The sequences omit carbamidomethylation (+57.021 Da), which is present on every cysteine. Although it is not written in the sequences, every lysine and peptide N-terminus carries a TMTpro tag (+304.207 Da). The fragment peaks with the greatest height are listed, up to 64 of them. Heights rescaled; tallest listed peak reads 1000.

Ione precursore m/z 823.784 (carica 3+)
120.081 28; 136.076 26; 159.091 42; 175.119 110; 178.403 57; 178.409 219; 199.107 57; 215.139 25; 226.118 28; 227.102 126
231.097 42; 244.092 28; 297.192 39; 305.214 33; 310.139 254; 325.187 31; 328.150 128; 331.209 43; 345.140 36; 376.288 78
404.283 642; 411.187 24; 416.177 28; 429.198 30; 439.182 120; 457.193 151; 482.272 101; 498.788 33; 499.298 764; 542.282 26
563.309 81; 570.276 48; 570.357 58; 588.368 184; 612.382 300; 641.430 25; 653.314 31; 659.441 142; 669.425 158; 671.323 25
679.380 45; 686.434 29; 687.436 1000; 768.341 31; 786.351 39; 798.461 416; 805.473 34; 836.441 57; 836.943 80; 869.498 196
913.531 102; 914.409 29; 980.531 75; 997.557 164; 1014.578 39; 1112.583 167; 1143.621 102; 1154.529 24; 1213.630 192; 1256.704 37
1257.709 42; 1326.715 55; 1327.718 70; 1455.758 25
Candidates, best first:
1. VPSVPETELTDQAWLPAGVR, firm
Elemental formula: C105[13C]7H178N26[15N]2O34 | Share of listed intensity explained: 85% | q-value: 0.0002 | Taxon: Homo sapiens
Peak labels: 159.091 = imm W | 175.119 = y1 | 199.107 = int(PE-CO) | 215.139 = int(LT) | 226.118 = int(PAG) | 227.102 = int(PE) | 231.097 = int(ET) | 244.092 = int(DQ) | 305.214 = tag ion | 310.139 = int(PET-H2O) | 325.187 = int(PAGV) | 328.150 = int(PET) | 331.209 = y3 | 345.140 = int(TDQ) | 376.288 = a1 | 404.283 = b1 | 416.177 = int(TDQA) | 457.193 = int(PETE) | 482.272 = y5-NH3 | 499.298 = y5 | 570.276 = int(PETEL) | 570.357 = b3-H2O | 588.368 = b3 | 612.382 = y6 | 659.441 = a4 | 669.425 = b4-H2O | 671.323 = int(PETELT) | 687.436 = b4 | 798.461 = y7 | 869.498 = y8 | 913.531 = b6 | 980.531 = y9-NH3 | 997.557 = y9 | 1014.578 = b7 | 1112.583 = y10 | 1143.621 = b8 | 1213.630 = y11 | 1256.704 = b9 | 1257.709 = b9 13C | 1326.715 = y12 | 1327.718 = y12 13C | 1455.758 = y13

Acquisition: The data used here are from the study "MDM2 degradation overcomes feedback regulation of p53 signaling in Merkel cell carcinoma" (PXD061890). Taxonomy: Homo sapiens. Protein digestion was performed with trypsin. Fragment spectra were generated by HCD and measured on Orbitrap Fusion Lumos.